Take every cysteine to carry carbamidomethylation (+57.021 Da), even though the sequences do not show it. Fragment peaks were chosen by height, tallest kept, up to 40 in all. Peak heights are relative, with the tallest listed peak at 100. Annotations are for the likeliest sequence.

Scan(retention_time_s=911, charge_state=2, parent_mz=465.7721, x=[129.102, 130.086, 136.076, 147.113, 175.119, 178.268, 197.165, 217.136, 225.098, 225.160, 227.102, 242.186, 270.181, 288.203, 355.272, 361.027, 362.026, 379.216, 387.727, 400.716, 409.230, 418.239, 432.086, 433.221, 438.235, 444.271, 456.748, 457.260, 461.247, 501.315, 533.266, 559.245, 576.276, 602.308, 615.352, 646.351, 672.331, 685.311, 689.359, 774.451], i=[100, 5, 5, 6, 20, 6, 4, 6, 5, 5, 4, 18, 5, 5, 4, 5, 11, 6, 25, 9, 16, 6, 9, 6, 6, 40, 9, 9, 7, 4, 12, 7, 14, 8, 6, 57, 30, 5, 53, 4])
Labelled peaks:
y1 175.119
b2-NH3 225.160
b2 242.186
b3 355.272
y6-NH3++ 400.716
y6++ 409.230
p-NH3++ 457.260
y3 461.247
y4-NH3 559.245
y4 576.276
y5-NH3 672.331
y5 689.359
Likeliest peptide: LKLDK[Carbamyl]DR (confidence 0.85)
Modifications: carbamylation on K5; Precursor error: +0.2 ppm; Share of listed intensity explained: 34%; Neutral mass: 929.530 Da; Order not shown by the fragments: K5-D6

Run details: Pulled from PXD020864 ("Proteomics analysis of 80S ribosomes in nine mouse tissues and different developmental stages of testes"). Origin (species): Mus musculus. Recorded for this sample: material: liver; time: adult; extract: 80S ribosome (monosome) proteins. Digestion: trypsin. The spectra come from Orbitrap Fusion Lumos, and fragmentation was by HCD.